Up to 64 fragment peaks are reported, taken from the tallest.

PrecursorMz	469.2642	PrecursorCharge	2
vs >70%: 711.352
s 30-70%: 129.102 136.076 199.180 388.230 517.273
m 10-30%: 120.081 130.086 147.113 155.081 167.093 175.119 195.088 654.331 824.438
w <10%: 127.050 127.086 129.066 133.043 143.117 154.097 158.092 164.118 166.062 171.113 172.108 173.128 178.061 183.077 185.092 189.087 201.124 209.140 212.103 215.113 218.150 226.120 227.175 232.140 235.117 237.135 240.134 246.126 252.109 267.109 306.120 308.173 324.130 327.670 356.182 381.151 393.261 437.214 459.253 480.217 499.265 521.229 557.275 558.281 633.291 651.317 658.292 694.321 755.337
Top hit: LLGHQNQK (prob. 98%)
Modifications: none
Chemical formula: C40H68N14O12
Intensity explained: 57%
Backbone bonds with an ion: 5 of 7
From protein: Hyaluronan mediated motility receptor (HMMR, A0A8V0YBZ2)
Species: Gallus gallus
Precursor neutral mass: 936.514 Da
Matched peaks:
y1-H2O: 129.102
y1-NH3: 130.086
int(LG-CO): 143.117
y1: 147.113
int(GH-CO): 167.093
int(LG): 171.113
int(GH): 195.088
a2: 199.180
b2: 227.175
int(LGH): 308.173
y5 2+: 327.670
y6 2+: 356.182
y4-H2O: 499.265
y4: 517.273
y5: 654.331
y6-NH3: 694.321
y6: 711.352
y7: 824.438

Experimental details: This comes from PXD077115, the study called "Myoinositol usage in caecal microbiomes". The sample comes from Gallus gallus. Conditions of this sample: material: enrichment culture cell pellet from caecal digesta; treatment: 13C-labelled myo-inositol, 1 mM; dose: 1 mM; time: 8 hour incubation; medium: anaerobic minimal medium, 39 °C. Enzyme used for proteolysis: trypsin. The mass spectrometer used was Q Exactive HF, with HCD as the fragmentation method.